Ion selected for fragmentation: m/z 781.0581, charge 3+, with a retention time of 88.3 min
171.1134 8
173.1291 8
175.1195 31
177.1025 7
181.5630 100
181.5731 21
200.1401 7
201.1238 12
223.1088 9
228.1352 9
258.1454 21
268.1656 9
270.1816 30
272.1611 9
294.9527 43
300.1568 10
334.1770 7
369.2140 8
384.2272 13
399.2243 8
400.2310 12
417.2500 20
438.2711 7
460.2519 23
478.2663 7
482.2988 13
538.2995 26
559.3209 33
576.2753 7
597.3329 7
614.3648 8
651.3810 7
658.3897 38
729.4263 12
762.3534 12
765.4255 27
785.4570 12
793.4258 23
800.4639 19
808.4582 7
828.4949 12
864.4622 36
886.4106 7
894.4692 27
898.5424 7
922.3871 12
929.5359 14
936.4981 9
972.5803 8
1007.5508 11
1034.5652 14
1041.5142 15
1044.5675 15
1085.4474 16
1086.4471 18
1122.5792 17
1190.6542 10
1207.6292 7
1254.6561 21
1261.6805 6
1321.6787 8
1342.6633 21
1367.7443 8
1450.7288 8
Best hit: GLVC[Carbamidomethyl]VENNIGYDLENLSLYR
How sure: 0.99
Mods: carbamidomethylation on C4 | Formula: C102H161N27O34S | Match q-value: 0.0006 | Precursor neutral mass: 2340.152 Da | Residues whose order the peaks leave open: G1-L2, C4-N8, G10-Y11, S17-Y19
What each peak is:
171.1134 8 b(2)+
173.1291 8 unassigned
175.1195 31 y(1)+
177.1025 7 unassigned
181.5630 100 unassigned
181.5731 21 unassigned
200.1401 7 unassigned
201.1238 12 unassigned
223.1088 9 unassigned
228.1352 9 unassigned
258.1454 21 unassigned
268.1656 9 unassigned
270.1816 30 b(3)+
272.1611 9 unassigned
294.9527 43 unassigned
300.1568 10 unassigned
334.1770 7 int IGY
369.2140 8 unassigned
384.2272 13 unassigned
399.2243 8 unassigned
400.2310 12 unassigned
417.2500 20 unassigned
438.2711 7 unassigned
460.2519 23 unassigned
478.2663 7 unassigned
482.2988 13 unassigned
538.2995 26 y(4)+
559.3209 33 unassigned
576.2753 7 unassigned
597.3329 7 unassigned
614.3648 8 unassigned
651.3810 7 y(5)+
658.3897 38 unassigned
729.4263 12 unassigned
762.3534 12 unassigned
765.4255 27 y(6)+
785.4570 12 unassigned
793.4258 23 unassigned
800.4639 19 unassigned
808.4582 7 unassigned
828.4949 12 unassigned
864.4622 36 unassigned
886.4106 7 b(8)+
894.4692 27 y(7)+
898.5424 7 unassigned
922.3871 12 unassigned
929.5359 14 unassigned
936.4981 9 unassigned
972.5803 8 unassigned
1007.5508 11 y(8)+
1034.5652 14 unassigned
1041.5142 15 unassigned
1044.5675 15 unassigned
1085.4474 16 unassigned
1086.4471 18 unassigned
1122.5792 17 y(9)+
1190.6542 10 unassigned
1207.6292 7 unassigned
1254.6561 21 unassigned
1261.6805 6 unassigned
1321.6787 8 unassigned
1342.6633 21 y(11)+
1367.7443 8 unassigned
1450.7288 8 unassigned

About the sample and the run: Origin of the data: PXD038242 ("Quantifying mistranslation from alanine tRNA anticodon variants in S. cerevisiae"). Sample species: Saccharomyces cerevisiae. The sample: material: cells; medium: medium lacking leucine and uracil. Proteolytic enzyme: trypsin. Note that the data were acquired on Orbitrap Eclipse with HCD fragmentation.